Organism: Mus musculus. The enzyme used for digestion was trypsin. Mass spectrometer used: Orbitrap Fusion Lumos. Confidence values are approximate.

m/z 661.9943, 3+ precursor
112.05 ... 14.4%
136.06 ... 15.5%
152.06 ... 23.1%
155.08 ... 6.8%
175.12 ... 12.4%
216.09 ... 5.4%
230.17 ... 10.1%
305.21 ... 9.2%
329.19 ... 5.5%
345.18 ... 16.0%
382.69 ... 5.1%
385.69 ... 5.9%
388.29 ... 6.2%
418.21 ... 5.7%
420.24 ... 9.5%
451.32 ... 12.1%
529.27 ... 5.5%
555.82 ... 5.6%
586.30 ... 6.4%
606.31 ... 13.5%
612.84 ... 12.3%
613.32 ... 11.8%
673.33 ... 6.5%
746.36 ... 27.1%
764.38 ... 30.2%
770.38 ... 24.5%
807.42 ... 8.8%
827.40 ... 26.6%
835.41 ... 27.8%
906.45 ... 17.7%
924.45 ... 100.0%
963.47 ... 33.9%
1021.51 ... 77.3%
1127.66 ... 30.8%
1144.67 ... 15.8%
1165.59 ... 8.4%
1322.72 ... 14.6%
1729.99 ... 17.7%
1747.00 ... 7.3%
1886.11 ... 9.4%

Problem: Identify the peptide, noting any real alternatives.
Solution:
1. [TMTpro]-DGETGAAGPPGPSGPAGER: 0.99

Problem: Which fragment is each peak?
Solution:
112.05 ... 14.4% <unassigned>
136.06 ... 15.5% <unassigned>
152.06 ... 23.1% <unassigned>
155.08 ... 6.8% <internal-GP>
175.12 ... 12.4% <y1>
216.09 ... 5.4% <unassigned>
230.17 ... 10.1% <unassigned>
305.21 ... 9.2% <intact tag>
329.19 ... 5.5% <unassigned>
345.18 ... 16.0% <unassigned>
382.69 ... 5.1% <unassigned>
385.69 ... 5.9% <y8++>
388.29 ... 6.2% <unassigned>
418.21 ... 5.7% <unassigned>
420.24 ... 9.5% <b1>
451.32 ... 12.1% <unassigned>
529.27 ... 5.5% <y5>
555.82 ... 5.6% <unassigned>
586.30 ... 6.4% <y6>
606.31 ... 13.5% <b3>
612.84 ... 12.3% <unassigned>
613.32 ... 11.8% <unassigned>
673.33 ... 6.5% <y7>
746.36 ... 27.1% <b5-H2O>
764.38 ... 30.2% <b5>
770.38 ... 24.5% <y8>
807.42 ... 8.8% <a6>
827.40 ... 26.6% <y9>
835.41 ... 27.8% <b6>
906.45 ... 17.7% <b7>
924.45 ... 100.0% <y10>
963.47 ... 33.9% <b8>
1021.51 ... 77.3% <y11>
1127.66 ... 30.8% <unassigned>
1144.67 ... 15.8% <unassigned>
1165.59 ... 8.4% <unassigned>
1322.72 ... 14.6% <unassigned>
1729.99 ... 17.7% <unassigned>
1747.00 ... 7.3% <unassigned>
1886.11 ... 9.4% <unassigned>